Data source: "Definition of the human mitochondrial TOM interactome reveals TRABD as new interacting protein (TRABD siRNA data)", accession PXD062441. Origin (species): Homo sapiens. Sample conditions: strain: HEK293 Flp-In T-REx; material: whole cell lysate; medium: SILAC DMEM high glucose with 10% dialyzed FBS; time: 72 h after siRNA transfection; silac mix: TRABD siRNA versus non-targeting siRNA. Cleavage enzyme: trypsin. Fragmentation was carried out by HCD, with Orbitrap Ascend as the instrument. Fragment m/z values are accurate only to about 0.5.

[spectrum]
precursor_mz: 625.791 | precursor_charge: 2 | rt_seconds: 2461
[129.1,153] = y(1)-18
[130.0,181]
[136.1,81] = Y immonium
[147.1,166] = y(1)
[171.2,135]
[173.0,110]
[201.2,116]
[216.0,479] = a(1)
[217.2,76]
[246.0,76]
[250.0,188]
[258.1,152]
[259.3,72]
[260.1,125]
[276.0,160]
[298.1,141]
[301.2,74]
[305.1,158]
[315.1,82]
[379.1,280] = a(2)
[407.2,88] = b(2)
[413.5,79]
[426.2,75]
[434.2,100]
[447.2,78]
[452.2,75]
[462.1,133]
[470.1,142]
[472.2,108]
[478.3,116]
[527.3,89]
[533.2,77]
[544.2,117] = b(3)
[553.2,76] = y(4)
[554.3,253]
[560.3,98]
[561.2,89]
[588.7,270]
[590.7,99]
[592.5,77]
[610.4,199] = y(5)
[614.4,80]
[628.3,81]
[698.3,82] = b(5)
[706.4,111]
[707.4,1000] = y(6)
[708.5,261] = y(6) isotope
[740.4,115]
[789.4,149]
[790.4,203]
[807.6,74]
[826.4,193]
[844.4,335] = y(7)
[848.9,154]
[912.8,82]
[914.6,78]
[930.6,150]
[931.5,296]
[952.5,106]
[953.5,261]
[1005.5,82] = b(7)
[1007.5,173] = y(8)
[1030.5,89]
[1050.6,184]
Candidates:
1. [+57.0215]-WYHPGC[+57.0215]FVK | likely
Observed mass: 1249.567 Da